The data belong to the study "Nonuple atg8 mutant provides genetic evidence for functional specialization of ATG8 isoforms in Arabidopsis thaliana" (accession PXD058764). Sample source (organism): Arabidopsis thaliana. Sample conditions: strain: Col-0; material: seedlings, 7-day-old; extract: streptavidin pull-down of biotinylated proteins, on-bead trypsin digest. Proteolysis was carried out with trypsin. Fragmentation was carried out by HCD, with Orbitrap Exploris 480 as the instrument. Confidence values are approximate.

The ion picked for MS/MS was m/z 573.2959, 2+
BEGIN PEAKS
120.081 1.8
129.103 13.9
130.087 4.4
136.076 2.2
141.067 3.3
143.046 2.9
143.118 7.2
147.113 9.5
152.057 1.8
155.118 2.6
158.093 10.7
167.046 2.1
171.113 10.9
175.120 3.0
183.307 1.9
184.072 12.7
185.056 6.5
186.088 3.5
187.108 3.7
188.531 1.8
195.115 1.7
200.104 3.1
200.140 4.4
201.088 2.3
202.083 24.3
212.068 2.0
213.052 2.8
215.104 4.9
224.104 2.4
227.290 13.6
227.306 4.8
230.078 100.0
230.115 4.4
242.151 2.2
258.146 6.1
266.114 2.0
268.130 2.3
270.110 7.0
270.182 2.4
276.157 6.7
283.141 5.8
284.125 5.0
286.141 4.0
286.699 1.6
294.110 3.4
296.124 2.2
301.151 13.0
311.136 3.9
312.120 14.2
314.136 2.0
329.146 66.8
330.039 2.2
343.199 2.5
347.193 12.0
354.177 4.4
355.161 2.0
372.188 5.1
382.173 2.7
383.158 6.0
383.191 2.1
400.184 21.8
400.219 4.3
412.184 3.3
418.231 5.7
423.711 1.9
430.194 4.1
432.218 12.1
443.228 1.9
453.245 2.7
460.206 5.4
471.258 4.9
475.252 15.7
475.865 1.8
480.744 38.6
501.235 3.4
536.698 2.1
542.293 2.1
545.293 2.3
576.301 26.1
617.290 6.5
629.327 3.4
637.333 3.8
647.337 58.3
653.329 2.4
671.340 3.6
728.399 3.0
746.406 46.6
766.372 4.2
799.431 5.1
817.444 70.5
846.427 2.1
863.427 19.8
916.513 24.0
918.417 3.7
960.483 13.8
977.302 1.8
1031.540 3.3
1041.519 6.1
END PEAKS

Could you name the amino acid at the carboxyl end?
The residue is lysine (K).

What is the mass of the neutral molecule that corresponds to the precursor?
Mass (neutral) 1144.577 Da, computed as (m/z − 1.00728) × 2.

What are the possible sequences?
NDVAVATGAAEK (confidence 0.99)

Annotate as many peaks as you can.
  147.113 y1+ +K
  276.157 y2+ +E
  347.193 y3+ +A
  418.231 y4+ +A
  475.252 y5+ +G
  576.301 y6+ +T
  647.337 y7+ +A
  746.406 y8+ +V
  817.444 y9+ +A
  916.513 y10+ +V
  1031.540 y11+ +D
  230.078 b2+ +ND
  329.146 b3+ +V
  400.184 b4+ +A
  671.340 b7+ +VAT
  129.103 y1-H2O+
  130.087 y1-NH3+
  258.146 y2-H2O+
  400.219 y4-H2O+
  629.327 y7-H2O+
  728.399 y8-H2O+
  799.431 y9-H2O+
  212.068 b2-H2O+
  213.052 b2-NH3+
  311.136 b3-H2O+
  312.120 b3-NH3+
  382.173 b4-H2O+
  383.158 b4-NH3+
  653.329 b7-H2O+
  202.083 a2+
  301.151 a3+
  372.188 a4+
  143.118 int(VA-CO)
  171.113 int(VA)
  187.108 int(DV-CO)
  200.104 int(GAA)
  201.088 int(AE)
  215.104 int(DV)
  230.115 int(ATG)
  242.151 int(AVA)
  270.182 int(VAV)
  286.141 int(DVA)
  343.199 int(AVAT)

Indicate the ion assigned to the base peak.
That's b2+ at m/z 230.078, in other words the first 2 residues (ND), charge 1+.

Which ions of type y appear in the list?
y1, y2, y3, y4, y5, y6, y7, y8, y9, y10 and y11.

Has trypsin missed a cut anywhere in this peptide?
None present.